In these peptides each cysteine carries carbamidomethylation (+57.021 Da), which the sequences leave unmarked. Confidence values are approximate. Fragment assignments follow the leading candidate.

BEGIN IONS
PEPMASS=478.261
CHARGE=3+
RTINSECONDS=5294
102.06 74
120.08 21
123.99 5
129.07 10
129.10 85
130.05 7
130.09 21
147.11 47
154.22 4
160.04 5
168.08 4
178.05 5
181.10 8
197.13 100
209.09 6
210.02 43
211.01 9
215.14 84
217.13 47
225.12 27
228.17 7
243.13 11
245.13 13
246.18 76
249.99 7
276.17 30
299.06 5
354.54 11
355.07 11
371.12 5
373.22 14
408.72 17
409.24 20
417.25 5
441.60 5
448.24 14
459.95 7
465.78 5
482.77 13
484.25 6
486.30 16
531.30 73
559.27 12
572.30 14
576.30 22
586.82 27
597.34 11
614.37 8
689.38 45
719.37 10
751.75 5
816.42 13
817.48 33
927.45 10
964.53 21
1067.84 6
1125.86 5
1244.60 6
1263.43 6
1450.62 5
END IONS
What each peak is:
m/z 147.11: y1 +K
m/z 246.18: y2 +V
m/z 448.24: y4 +SD
m/z 576.30: y5 +Q
m/z 689.38: y6 +I
m/z 817.48: y7 +K
m/z 409.24: y7++
m/z 964.53: y8 +F
m/z 482.77: y8++
m/z 531.30: y9++ +P
m/z 354.54: y9+++
m/z 243.13: b2 +EL
m/z 129.10: y1-H2O
m/z 130.09: y1-NH3
m/z 228.17: y2-H2O
m/z 559.27: y5-NH3
m/z 586.82: y10-H2O++
m/z 225.12: b2-H2O
m/z 102.06: a1
m/z 215.14: a2
m/z 217.13: int(PF-CO)
m/z 245.13: int(PF)
m/z 276.17: int(FK)
m/z 373.22: int(PFK)
m/z 486.30: int(PFKI)
m/z 120.08: immonium F
Interpretation: ELEPFKIQSDVK
Confidence in the match: 0.99
PTMs: none; Formula: C65H105N15O21; Intensity explained: 70%; Bonds covered: 9 of 11; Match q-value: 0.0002; Measured neutral mass: 1431.761 Da; Order not fixed by the main ion series: E1-L2, S9-D10

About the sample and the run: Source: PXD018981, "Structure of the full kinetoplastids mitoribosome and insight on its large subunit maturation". Species listed for the study: Leishmania tarentolae and Trypanosoma cruzi cruzi. The proteins were cleaved with trypsin. Mass spectrometer: Q Exactive.